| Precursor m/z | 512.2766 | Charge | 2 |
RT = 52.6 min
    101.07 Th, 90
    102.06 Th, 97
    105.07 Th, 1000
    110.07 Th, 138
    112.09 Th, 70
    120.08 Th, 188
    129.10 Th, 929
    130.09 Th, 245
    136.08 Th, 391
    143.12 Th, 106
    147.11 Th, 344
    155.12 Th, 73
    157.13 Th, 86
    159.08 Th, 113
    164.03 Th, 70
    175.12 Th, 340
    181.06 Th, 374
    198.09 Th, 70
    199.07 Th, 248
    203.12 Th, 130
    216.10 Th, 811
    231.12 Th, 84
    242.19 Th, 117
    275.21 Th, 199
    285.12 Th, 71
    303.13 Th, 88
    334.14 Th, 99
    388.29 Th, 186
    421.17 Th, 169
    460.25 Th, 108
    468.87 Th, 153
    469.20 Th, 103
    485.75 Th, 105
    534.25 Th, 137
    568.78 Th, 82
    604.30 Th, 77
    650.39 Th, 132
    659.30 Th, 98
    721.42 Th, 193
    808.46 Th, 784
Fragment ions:
ion	m/z
y_1	147.11
y_2	275.21
y_3	388.29
y_5	650.39
y_6	721.42
y_7	808.46
b_2	216.10
b_3	303.13
y_1-18	129.10
y_1-17	130.09
y_8-17(2+)	460.25
b_2-18	198.09
b_2-17	199.07
b_3-18	285.12
internal SA	159.08
internal LK	242.19
internal AFD	334.14
internal SAFD	421.17
imm Q	101.07
imm F	120.08
Potential peptides: {"SQSAFDLKK": 0.99}
Mods: none | Molecular formula: C45H74N12O15 | Monoisotopic mass: 1022.5397 Da | Precursor error: -1.0 ppm | Bond coverage: 6 of 8

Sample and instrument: In terms of species, the sample is from Homo sapiens. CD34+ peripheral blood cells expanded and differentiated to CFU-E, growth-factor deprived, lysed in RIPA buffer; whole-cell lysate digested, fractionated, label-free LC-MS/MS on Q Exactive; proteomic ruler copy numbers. Recorded for this sample: strain: primary erythroid progenitor (CFU-E) cells; material: whole cell lysate; clinical group: healthy donor; treatment: unstimulated, growth factor deprived; method: label-free LC-MS/MS, Q Exactive. Protease used: trypsin. The fragments were produced by HCD.